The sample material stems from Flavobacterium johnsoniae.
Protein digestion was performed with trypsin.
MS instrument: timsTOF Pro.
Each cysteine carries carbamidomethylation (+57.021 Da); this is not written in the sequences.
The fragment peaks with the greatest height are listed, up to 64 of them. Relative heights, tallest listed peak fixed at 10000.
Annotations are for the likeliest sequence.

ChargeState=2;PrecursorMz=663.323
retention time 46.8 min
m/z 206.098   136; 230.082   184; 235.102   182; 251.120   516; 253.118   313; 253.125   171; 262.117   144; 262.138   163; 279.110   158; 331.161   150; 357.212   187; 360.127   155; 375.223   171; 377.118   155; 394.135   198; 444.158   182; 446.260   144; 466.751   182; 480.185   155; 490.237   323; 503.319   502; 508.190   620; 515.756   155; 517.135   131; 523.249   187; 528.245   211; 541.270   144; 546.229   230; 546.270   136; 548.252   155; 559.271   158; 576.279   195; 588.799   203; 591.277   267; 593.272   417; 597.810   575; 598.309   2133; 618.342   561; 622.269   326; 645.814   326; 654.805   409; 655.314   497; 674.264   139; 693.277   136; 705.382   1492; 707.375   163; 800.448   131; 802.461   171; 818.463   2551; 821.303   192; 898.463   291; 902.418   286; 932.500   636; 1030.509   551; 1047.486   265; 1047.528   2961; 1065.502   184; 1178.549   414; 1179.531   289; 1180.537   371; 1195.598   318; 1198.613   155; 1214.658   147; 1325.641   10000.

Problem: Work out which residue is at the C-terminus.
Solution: K, lysine.

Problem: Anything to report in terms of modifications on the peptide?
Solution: No, none to report.

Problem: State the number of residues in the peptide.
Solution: 11 residues long.

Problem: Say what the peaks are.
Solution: y2 +DK = 262.138 | y3 +L = 375.223 | y4 +K = 503.319 | y5 +D = 618.342 | y6 +S = 705.382 | y7 +L = 818.463 | y8 +N = 932.500 | y8^2 = 466.751 | y9 +D = 1047.528 | y10^2 +F = 597.810 | b4 = 508.190 | b10 = 1179.531 | y3-H2O = 357.212 | y7-H2O = 800.448 | y9-NH3 = 1030.509 | y9-NH3^2 = 515.756 | y10-H2O^2 = 588.799 | b9-NH3 = 1047.486 | a2 = 251.120 | prec-NH3^2 = 654.805 | prec = 1325.641 | int(SDK) = 331.161 | b10 isotope = 1180.537

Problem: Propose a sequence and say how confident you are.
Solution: MFDNLSDKLDK (confidence 0.99)

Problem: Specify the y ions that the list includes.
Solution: y2, y3, y4, y5, y6, y7, y8, y9 and y10.

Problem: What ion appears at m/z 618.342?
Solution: The signal at m/z 618.342 corresponds to y5, namely the last 5 residues (DKLDK), charge 1+.